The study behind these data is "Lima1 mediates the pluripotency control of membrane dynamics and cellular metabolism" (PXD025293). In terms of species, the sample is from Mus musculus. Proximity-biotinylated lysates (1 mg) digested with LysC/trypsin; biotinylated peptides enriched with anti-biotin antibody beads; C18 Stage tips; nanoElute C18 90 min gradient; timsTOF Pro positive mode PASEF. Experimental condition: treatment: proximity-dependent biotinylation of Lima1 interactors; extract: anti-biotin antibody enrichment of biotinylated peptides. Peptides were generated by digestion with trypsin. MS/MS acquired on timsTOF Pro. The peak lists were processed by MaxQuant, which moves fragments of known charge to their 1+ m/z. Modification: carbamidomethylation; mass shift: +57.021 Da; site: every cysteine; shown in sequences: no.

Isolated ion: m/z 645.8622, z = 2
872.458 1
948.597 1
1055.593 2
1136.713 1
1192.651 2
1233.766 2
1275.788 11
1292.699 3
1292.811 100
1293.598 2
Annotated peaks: no assignments
Matches: no peptide assigned
Neutral mass: 1289.710 Da